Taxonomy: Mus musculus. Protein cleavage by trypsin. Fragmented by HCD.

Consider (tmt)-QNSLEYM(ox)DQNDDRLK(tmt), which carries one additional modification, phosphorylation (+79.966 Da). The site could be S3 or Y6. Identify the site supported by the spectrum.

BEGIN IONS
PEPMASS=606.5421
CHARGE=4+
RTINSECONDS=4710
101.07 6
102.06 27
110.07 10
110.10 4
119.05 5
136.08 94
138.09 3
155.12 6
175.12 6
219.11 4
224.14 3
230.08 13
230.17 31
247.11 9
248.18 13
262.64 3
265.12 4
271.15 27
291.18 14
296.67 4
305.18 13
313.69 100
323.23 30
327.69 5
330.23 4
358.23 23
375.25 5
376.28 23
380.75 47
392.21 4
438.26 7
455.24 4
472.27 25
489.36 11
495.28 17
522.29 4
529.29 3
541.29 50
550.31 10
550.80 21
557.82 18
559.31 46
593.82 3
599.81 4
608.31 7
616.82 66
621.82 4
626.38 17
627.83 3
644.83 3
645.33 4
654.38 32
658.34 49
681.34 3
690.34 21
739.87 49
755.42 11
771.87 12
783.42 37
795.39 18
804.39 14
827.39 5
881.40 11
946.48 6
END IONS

Looking at y10 2+ at 771.87 and b5 at 881.40, the match is with S3, not with Y6. The modification is located at S3, i.e. (tmt)-QNS(ph)LEYM(ox)DQNDDRLK(tmt).

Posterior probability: 99%
Ion assignments:
y1 376.28
y2 489.36
y3 2+ 323.23
y4 2+ 380.75
y5 2+ 438.26
y6 2+ 495.28
y7 2+ 559.31
y8 2+ 616.82
y9 2+ 690.34
y10 2+ 771.87
b1 358.23
b2 472.27
b5 881.40
y7-H2O 2+ 550.31
y7-NH3 2+ 550.80
y8-NH3 2+ 608.31
y9-CH4SO 2+ 658.34
y9-H2O 2+ 681.34
y10-CH4SO 2+ 739.87
y11-H2O 2+ 827.39
b2-NH3 455.24
b3-H3PO4 541.29
b4-H3PO4 654.38
b5-H3PO4 783.42
b6-H3PO4 946.48
a1 330.23
imm(Q) 101.07
imm(E) 102.06
imm(Y) 136.08
tag ion 230.17